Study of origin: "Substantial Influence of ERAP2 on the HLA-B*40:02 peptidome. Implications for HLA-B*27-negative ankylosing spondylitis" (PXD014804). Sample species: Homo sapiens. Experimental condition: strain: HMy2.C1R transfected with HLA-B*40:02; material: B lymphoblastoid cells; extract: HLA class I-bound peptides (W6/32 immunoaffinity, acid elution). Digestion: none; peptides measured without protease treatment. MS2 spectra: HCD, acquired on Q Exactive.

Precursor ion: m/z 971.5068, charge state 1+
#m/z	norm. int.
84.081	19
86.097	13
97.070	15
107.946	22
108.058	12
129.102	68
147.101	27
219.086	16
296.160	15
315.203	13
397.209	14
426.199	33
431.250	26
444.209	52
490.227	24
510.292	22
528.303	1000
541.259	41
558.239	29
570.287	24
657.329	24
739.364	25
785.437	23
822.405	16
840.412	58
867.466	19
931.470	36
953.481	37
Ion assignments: y4 431.250 | y5 528.303 | y7 785.437 | b4 444.209 | b5 541.259 | b7 739.364 | b8 840.412 | y5-H2O 510.292 | b4-H2O 426.199 | b8-H2O 822.405 | int PPT 296.160 | int PPTT 397.209 | imm K-NH3 84.081 | imm L/I 86.097
Candidate: GEKEPPTTL
Probability correct: 85%
Close rivals: GKEEPPTTL (10%)
Mods: none
Monoisotopic mass: 970.4971 Da
Error: +2.5 ppm
Intensity explained: 79%
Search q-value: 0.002
From protein: N-alpha-acetyltransferase 16, NatA auxiliary subunit (NAA16, Q6N069)
Location: 365-373
Precursor neutral mass: 970.500 Da